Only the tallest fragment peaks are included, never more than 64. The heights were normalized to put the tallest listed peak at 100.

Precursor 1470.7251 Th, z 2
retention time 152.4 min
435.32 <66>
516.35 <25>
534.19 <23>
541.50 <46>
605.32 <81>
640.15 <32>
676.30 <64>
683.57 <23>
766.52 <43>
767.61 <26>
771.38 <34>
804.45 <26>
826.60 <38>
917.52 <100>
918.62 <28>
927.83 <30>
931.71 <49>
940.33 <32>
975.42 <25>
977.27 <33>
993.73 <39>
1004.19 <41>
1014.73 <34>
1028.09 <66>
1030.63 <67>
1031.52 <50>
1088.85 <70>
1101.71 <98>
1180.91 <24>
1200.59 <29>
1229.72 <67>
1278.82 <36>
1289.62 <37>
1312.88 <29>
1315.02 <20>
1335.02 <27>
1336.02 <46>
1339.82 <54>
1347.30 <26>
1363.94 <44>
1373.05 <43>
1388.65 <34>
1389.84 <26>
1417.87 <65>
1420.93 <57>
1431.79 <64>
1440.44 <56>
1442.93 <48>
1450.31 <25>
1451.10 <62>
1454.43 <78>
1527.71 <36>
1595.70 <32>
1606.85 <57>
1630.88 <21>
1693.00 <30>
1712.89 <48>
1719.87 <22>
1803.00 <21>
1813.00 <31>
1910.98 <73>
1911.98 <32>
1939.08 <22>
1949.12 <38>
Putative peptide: [Carbamyl]-GYAVGQFNLNNLEFTQAILQAAEEEK 0.85; else another sequence or form 0.15
PTMs: carbamylation on the N-terminus
Elemental formula: C130H198N34O44
Bonds covered: 12 of 25
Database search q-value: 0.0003
From protein: Probable fructose-bisphosphate aldolase (fbaA, P13243)
Neutral mass: 2939.436 Da
Order not shown by the fragments: Y2-F7, N8-N11, E13-T15, E23-K26
Annotation:
435.32 <66> = n/a
516.35 <25> = y4-H2O
534.19 <23> = y4
541.50 <46> = n/a
605.32 <81> = y5
640.15 <32> = n/a
676.30 <64> = y6
683.57 <23> = n/a
766.52 <43> = b7
767.61 <26> = b7 13C
771.38 <34> = n/a
804.45 <26> = y7
826.60 <38> = n/a
917.52 <100> = y8
918.62 <28> = y8 13C
927.83 <30> = n/a
931.71 <49> = n/a
940.33 <32> = n/a
975.42 <25> = b9-H2O
977.27 <33> = n/a
993.73 <39> = n/a
1004.19 <41> = n/a
1014.73 <34> = n/a
1028.09 <66> = n/a
1030.63 <67> = y9
1031.52 <50> = y9 13C
1088.85 <70> = n/a
1101.71 <98> = y10
1180.91 <24> = n/a
1200.59 <29> = n/a
1229.72 <67> = y11
1278.82 <36> = n/a
1289.62 <37> = n/a
1312.88 <29> = n/a
1315.02 <20> = n/a
1335.02 <27> = n/a
1336.02 <46> = n/a
1339.82 <54> = n/a
1347.30 <26> = n/a
1363.94 <44> = n/a
1373.05 <43> = n/a
1388.65 <34> = n/a
1389.84 <26> = n/a
1417.87 <65> = n/a
1420.93 <57> = y25(2+)
1431.79 <64> = n/a
1440.44 <56> = n/a
1442.93 <48> = n/a
1450.31 <25> = n/a
1451.10 <62> = n/a
1454.43 <78> = n/a
1527.71 <36> = n/a
1595.70 <32> = n/a
1606.85 <57> = y14
1630.88 <21> = n/a
1693.00 <30> = n/a
1712.89 <48> = n/a
1719.87 <22> = y15
1803.00 <21> = n/a
1813.00 <31> = n/a
1910.98 <73> = b17
1911.98 <32> = b17 13C
1939.08 <22> = n/a
1949.12 <38> = n/a

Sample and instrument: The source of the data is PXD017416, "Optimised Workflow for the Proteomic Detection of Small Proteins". The sample was prepared from Bacillus subtilis subsp. subtilis str. 168. The sample: strain: 168 trp+; material: cells; extract: Lys-C digest; method: LTQ Orbitrap Elite, CID. The data were collected using CID fragmentation. The fragment scans are low resolution (about ±0.5 m/z).